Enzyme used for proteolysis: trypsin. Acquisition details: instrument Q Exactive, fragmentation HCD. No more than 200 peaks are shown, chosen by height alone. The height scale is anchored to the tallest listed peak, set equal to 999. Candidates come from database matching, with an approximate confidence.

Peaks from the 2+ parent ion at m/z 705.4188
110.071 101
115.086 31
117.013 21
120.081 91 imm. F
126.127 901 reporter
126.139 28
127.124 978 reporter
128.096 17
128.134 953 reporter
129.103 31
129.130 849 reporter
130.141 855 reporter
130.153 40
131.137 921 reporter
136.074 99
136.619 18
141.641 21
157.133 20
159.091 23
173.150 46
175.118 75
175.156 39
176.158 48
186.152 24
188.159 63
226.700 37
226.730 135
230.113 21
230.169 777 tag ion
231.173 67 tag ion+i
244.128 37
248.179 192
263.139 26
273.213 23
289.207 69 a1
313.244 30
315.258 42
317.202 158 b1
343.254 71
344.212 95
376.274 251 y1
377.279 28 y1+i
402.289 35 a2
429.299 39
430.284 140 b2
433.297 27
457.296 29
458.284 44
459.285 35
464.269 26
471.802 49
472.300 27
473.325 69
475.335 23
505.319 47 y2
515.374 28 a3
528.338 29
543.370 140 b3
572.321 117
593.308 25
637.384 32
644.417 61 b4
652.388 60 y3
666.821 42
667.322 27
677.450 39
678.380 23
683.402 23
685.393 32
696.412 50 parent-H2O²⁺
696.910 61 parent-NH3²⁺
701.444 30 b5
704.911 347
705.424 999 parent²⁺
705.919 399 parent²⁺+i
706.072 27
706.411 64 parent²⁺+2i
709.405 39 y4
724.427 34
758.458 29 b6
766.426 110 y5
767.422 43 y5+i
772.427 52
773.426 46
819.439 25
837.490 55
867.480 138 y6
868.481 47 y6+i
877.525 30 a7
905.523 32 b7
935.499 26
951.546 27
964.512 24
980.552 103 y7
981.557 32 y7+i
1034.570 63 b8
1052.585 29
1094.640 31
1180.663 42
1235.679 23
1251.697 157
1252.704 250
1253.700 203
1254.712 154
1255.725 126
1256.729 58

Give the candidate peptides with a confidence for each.
[TMT6plex]-SLLTGGFEK[TMT6plex] [0.99]

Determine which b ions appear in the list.
b1, b2, b3, b4, b5, b6, b7 and b8.

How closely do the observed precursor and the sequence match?
Theoretical m/z = 705.4239, thus error = -7.2 ppm.